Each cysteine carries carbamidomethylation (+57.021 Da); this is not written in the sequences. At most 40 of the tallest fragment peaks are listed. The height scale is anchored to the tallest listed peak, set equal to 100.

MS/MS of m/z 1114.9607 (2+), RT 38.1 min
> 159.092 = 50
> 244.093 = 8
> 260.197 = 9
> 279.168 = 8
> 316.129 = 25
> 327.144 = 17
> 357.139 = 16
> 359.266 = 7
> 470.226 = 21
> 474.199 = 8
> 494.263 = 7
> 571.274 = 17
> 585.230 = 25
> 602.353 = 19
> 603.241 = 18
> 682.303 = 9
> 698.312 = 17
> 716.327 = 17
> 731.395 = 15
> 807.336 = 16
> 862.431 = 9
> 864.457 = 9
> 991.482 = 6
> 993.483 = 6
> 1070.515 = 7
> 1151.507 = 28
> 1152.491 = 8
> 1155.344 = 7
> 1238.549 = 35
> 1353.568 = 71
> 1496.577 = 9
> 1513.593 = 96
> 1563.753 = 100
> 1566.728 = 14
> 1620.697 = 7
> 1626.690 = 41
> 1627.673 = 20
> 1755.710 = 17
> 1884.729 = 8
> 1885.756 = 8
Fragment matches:
Imm-W	159.09
internal-EN	244.09
y2	260.20
internal-WE	316.13
b3-18	327.14
y3	359.27
b4	474.20
b5-18	585.23
y5	602.35
b5	603.24
b6-18	698.31
b6	716.33
y6	731.40
y7	862.43
y8	991.48
y9	1151.51
y10	1238.55
y11	1353.57
y12-17	1496.58
y12	1513.59
y13	1626.69
y14	1755.71
Best match: GTWEELCN[+0.9840]SCEMENEVLK
How sure: almost certain
Modifications: deamidation on N8 | Formula: C91H141N23O36S3 | Theoretical neutral mass: 2227.9072 Da | Mass error: -0.1 ppm | Bond coverage: 12 of 17 | Source protein: Fatty acid CoA ligase Acsl3 (ACSL3, O95573) | Position in protein: 643-660 | Taxon: Homo sapiens | Precursor neutral mass: 2227.907 Da

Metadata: Sampled organism(s): Homo sapiens. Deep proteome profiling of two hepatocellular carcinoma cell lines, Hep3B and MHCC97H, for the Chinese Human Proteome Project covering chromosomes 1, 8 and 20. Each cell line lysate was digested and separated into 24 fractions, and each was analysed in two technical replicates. Experimental condition: run type: fraction series; strain: Hep3B; material: cells; health: hepatocellular carcinoma; method: Q Exactive, data-dependent LC-MS/MS; fraction: fraction 20. Fragmented by HCD.